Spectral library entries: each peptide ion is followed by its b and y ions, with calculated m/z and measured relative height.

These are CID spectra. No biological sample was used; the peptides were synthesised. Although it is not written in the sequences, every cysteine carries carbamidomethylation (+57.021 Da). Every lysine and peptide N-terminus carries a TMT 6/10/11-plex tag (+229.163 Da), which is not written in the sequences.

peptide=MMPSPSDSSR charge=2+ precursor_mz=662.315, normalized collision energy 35
262.151	2	y2
349.183	71	y3
361.211	57	b1
416.693	1	y8^2
464.210	21	y4
482.214	1	y9^2
492.251	73	b2
551.242	2	y5
589.304	3	b3
648.295	14	y6
676.336	27	b4
735.327	6	y7
773.389	1	b5
832.380	100	y8
860.421	7	b6
963.420	38	y9
975.448	83	b7
1062.480	6	b8
1149.512	8	b9

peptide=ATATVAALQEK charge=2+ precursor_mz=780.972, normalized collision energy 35
301.207	19	b1
376.276	43	y1
402.255	24	b2
473.292	28	b3
505.318	35	y2
574.340	54	b4
630.872	2	y10^2
633.377	51	y3
673.408	60	b5
744.445	64	b6
746.461	51	y4
815.482	65	b7
817.498	64	y5
888.535	100	y6
928.567	40	b8
987.604	36	y7
1056.625	24	b9
1088.651	41	y8
1159.688	25	y9
1185.668	27	b10
1260.736	35	y10

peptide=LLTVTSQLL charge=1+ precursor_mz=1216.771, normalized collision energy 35
343.254	1	b1
456.338	9	b2
557.386	16	b3
656.454	23	b4
757.502	24	b5
844.534	14	b6
972.593	61	b7
1085.677	100	b8

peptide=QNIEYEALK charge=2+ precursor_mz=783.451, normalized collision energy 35
358.229	32	b1
376.276	61	y1
472.272	60	b2
489.360	35	y2
560.397	83	y3
585.356	48	b3
689.440	38	y4
714.398	100	b4
852.503	95	y5
877.462	38	b5
981.545	88	y6
1006.504	92	b6
1077.541	59	b7
1094.630	32	y7
1190.625	52	b8
1208.672	68	y8

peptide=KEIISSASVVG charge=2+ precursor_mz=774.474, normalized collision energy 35
515.339	5	b5^2
558.855	9	b6^2
587.428	6	b1
594.374	19	b7^2
637.890	54	b8^2
687.424	48	b9^2
716.471	4	b2
736.958	100	b10^2
829.555	2	b3
942.639	4	b4
1029.671	2	b5
1116.703	1	b6
1187.740	2	b7
1274.772	2	b8
1373.840	2	b9

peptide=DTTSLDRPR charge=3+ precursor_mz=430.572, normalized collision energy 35
175.119	38	y1
214.640	100	y3^2
272.172	44	y2
328.696	12	y5^2
345.197	34	b1
372.212	15	y6^2
422.735	18	y7^2
446.245	17	b2
473.259	79	y8^2
509.772	26	b7^2
543.300	12	y4
547.292	24	b3
558.298	43	b8^2
634.325	46	b4
656.384	6	y5
743.416	2	y6
747.409	6	b5
844.464	3	y7
862.436	51	b6

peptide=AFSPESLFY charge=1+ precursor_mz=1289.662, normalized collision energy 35
448.276	14	b2
535.308	36	b3
632.361	1	b4
755.361	8	y6
761.403	39	b5
842.393	2	y7
848.435	56	b6
961.519	85	b7
989.461	1	y8
1108.588	100	b8

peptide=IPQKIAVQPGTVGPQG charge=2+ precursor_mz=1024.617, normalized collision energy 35
301.151	3	y3
343.254	8	b1
358.172	7	y4
457.241	4	y5
558.288	2	y6
568.366	1	b3
615.310	2	y7
668.939	33	b8^2
712.362	65	y8
717.466	1	b9^2
745.977	5	b10^2
796.500	34	b11^2
804.967	1	y14^2
840.421	9	y9
846.035	33	b12^2
853.494	8	y15^2
874.545	32	b13^2
923.072	2	b14^2
925.624	8	b4
939.489	2	y10
987.101	13	b15^2
1010.527	2	y11
1038.708	10	b5
1109.745	16	b6
1208.813	44	b7
1336.872	100	b8
1490.946	3	b10
1591.994	6	b11
1691.062	7	b12
1705.980	13	y15
1748.083	6	b13

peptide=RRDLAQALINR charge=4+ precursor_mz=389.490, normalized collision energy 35
175.119	11	y1
181.462	1	b2^3
201.627	6	y3^2
219.805	16	b3^3
257.499	5	b4^3
258.169	7	y4^2
271.690	14	b2^2
281.178	8	b5^3
289.162	33	y2
293.687	1	y5^2
323.865	75	b6^3
329.203	10	b3^2
347.544	100	b7^3
357.716	4	y6^2
402.246	91	y3
421.264	8	b5^2
422.933	4	b9^3
449.777	2	y8^2
460.947	6	b10^3
485.293	34	b6^2
507.291	22	y9^2
515.330	20	y4
520.812	94	b7^2
577.354	46	b8^2
586.367	12	y5
633.896	2	b9^2
714.426	2	y6
785.463	1	y7
898.547	1	y8